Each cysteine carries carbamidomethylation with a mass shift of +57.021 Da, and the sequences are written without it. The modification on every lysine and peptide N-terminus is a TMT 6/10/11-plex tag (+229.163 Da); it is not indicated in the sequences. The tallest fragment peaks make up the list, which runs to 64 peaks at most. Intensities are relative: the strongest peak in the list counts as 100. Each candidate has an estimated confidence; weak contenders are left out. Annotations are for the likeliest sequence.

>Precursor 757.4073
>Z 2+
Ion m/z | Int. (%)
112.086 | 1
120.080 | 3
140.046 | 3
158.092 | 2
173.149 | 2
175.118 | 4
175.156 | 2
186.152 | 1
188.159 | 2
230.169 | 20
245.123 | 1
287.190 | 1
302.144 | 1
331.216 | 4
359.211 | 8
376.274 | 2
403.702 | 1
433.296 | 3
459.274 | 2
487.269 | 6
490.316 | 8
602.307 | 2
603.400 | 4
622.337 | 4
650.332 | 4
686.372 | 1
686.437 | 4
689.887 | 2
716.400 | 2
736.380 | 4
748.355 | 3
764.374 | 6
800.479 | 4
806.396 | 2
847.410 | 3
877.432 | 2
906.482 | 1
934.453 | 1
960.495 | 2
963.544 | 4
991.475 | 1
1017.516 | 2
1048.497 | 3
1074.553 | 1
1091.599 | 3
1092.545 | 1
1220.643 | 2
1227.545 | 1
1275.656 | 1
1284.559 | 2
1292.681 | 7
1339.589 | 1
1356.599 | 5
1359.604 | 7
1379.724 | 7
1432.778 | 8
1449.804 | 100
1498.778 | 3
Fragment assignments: 230.17: cleaved tag; 359.21: b1; 490.32: y3; 487.27: b2; 764.37: b4; 603.40: y4; 800.48: y6-CH4SO; 686.44: y5-CH4SO; 622.34: a3; 331.22: a1; 650.33: b3; 736.38: a4; 963.54: y7-CH4SO; 847.41: b5-CH4SO; 433.30: y2; 1091.60: y8-CH4SO; 376.27: y1; 459.27: a2; 960.50: b6-CH4SO; 1017.52: b7-CH4SO
Candidates:
1. EQYNM[Oxidation]LGGK - secure, 99%
PTMs: oxidation on M5 | Molecular formula: C60[13C]8H110N14[15N]2O20S | Error: -0.8 ppm | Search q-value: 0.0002 | Organism: Homo sapiens | Order not shown by the fragments: none

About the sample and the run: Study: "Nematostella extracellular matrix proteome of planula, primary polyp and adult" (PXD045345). The sample under study is from Nematostella vectensis. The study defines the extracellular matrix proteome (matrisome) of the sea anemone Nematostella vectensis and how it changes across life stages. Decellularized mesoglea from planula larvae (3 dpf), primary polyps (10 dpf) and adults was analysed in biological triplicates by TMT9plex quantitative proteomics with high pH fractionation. Experimental condition: material: decellularized mesoglea (extracellular matrix). Proteins were digested with trypsin. Which instrument? Q Exactive.